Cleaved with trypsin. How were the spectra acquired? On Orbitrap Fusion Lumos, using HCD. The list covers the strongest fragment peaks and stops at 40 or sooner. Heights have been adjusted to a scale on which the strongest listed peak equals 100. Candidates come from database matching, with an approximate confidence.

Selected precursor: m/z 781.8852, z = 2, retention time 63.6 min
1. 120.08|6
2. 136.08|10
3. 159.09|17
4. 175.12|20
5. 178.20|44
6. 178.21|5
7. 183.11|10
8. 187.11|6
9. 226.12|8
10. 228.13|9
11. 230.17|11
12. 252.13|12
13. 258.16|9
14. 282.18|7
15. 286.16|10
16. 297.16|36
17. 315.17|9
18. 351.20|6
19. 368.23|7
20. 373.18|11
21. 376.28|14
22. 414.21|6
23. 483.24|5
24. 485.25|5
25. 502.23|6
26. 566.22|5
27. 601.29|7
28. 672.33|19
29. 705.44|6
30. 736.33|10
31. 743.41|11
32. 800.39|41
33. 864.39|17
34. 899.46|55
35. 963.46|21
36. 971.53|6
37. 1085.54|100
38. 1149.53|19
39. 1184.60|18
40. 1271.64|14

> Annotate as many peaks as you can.
y1 (175.12), y4 (566.22), y6 (736.33), y7 (864.39), y8 (963.46), y9 (1149.53), b3 (228.13), b4 (315.17), y3-64 (373.18), y4-64 (502.23), y5-64 (601.29), y6-64 (672.33), y7-64 (800.39), y8-64 (899.46), y9-64 (1085.54), y10-64 (1184.60), y11-64 (1271.64), b4-18 (297.16), int WVQ (414.21), int WVQA (485.25), imm W (159.09)

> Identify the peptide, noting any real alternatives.
* AGVSVWVQAVEM(ox)DR	confident

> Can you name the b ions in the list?
b3 and b4.

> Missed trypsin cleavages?
The peptide contains none.

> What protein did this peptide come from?
START domain-containing protein 10 (Stard10, Q9JMD3), residues 50 to 63.

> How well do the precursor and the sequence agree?
m/z (calc) = 781.8852; error = 0.0 ppm.